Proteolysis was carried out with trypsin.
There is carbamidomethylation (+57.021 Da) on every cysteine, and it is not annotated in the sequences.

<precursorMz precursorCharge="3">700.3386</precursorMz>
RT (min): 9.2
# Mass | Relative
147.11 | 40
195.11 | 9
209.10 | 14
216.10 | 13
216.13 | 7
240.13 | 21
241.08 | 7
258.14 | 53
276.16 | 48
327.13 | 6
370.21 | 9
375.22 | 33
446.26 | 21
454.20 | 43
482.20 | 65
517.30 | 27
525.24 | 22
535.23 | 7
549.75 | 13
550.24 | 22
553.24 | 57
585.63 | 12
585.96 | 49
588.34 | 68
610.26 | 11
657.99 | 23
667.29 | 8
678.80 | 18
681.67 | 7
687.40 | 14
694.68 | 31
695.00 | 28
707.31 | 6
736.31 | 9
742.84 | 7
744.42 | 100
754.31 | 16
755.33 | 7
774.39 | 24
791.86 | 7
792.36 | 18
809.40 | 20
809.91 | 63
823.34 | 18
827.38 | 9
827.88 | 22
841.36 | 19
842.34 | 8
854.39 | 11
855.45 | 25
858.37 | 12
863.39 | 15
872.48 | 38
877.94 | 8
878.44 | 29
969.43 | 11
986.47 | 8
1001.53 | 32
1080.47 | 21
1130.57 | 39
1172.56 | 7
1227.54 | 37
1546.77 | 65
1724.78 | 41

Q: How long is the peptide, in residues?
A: 22 residues.

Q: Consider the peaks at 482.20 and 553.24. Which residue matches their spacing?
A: A gap of 71.04 fits alanine (A), residue mass 71.04.

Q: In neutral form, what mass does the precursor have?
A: 2097.994 Da [(m/z − 1.00728) × 3].

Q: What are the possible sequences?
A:
* GASEHAGGSSKEEQGVAAAVEK (confidence 0.99)

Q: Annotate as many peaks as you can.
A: [(147.11, "y1"), (209.10, "int(HA)"), (216.10, "b3"), (216.13, "int(SK)"), (258.14, "y2-18"), (276.16, "y2"), (327.13, "b4-18"), (375.22, "y3"), (446.26, "y4"), (454.20, "a5"), (482.20, "b5"), (517.30, "y5"), (525.24, "a6"), (535.23, "b6-18"), (549.75, "b12^2+"), (553.24, "b6"), (588.34, "y6"), (610.26, "b7"), (667.29, "b8"), (687.40, "y7"), (694.68, "prec-17^3+"), (736.31, "b9-18"), (744.42, "y8"), (754.31, "b9"), (791.86, "b17^2+"), (809.40, "y17^2+"), (823.34, "b10-18"), (827.38, "b18^2+"), (841.36, "b10"), (854.39, "b19-17^2+"), (855.45, "y9-17"), (872.48, "y9"), (877.94, "y18^2+"), (969.43, "b11"), (1001.53, "y10"), (1080.47, "b12-18"), (1130.57, "y11"), (1227.54, "b13"), (1546.77, "y16"), (1724.78, "b19")]

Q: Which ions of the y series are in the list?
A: y1, y2, y3, y4, y5, y6, y7, y8, y9, y10, y11, y16, y17 and y18.

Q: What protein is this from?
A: Uncharacterized protein (SMACR_00375, A0A8S8ZR88), residues 78 to 99.

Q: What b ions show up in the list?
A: b3, b5, b6, b7, b8, b9, b10, b11, b12, b13, b17, b18 and b19.